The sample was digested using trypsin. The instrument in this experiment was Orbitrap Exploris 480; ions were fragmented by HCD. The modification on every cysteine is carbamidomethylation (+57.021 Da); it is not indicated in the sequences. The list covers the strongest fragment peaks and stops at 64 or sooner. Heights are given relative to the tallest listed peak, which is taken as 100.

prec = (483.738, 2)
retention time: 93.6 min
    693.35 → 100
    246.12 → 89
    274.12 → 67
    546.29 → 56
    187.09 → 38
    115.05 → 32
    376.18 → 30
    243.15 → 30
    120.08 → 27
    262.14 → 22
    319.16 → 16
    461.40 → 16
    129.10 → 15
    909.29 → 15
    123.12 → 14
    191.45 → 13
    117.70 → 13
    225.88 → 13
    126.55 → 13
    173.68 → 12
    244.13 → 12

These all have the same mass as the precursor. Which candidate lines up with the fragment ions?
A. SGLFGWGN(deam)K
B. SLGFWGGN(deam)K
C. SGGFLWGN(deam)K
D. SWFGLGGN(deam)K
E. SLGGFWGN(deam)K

Result: D, SWFGLGGN(deam)K. Per candidate, the matched b and y ions number 2 for A, 3 for B, 2 for C, 6 for D and 2 for E.

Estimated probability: 95%
Fragment ions: 115.05 internal-GG, 120.08 imm. F, 129.10 y1-H2O, 244.13 y2-H2O, 246.12 a2, 262.14 y2, 274.12 b2, 319.16 y3, 376.18 y4, 546.29 y6, 693.35 y7